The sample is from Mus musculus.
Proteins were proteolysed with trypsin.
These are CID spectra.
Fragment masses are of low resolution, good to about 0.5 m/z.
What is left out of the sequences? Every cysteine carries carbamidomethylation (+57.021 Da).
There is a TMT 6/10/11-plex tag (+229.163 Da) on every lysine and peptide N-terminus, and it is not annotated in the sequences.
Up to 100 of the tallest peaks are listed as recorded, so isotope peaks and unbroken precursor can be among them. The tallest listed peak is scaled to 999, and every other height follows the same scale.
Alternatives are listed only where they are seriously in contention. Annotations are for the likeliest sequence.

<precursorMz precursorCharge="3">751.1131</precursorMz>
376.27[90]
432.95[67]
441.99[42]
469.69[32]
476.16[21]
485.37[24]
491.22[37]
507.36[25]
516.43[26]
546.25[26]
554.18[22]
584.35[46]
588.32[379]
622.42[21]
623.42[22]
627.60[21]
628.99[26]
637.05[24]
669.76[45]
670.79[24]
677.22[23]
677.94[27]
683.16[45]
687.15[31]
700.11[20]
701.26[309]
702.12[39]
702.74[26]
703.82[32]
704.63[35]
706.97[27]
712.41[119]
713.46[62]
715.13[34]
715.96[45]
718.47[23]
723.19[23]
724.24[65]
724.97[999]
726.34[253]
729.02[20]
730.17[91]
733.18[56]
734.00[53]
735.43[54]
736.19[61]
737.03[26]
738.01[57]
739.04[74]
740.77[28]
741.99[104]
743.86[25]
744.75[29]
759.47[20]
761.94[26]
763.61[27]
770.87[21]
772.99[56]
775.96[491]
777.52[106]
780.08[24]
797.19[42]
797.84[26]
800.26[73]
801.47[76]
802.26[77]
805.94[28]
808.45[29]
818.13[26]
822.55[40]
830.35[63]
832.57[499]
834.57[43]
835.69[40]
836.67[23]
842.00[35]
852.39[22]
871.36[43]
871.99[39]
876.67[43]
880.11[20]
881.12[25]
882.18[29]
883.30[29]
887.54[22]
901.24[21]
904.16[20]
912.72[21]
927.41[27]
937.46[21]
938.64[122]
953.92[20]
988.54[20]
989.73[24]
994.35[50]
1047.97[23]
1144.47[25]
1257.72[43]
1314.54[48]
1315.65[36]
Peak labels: y1 +K at 376.27, y2 +D at 491.22, y3 +P at 588.32, y4 +L at 701.26, y6 +HV at 937.46, y12++ at 777.52, b4 at 584.35, b11 at 1257.72, b13++ +GH at 726.34, b14++ +V at 775.96, b15++ +L at 832.57, b17++ +PD at 938.64, y4 13C at 702.12
Match: AALVGGTTMIIGHVLPDK
Confidence: confident, 99%
Molecular formula: C96[13C]8H177N23[15N]2O27S
Precursor error: -0.0 ppm
Explained intensity: 37%
Cleavages seen: 9 of 17
Source protein: Dihydropyrimidinase-related protein 5 (Dpysl5, Q9EQF6)
Species: Mus musculus
Neutral mass: 2250.317 Da
Order taken from the database: A1-V4, T7-I11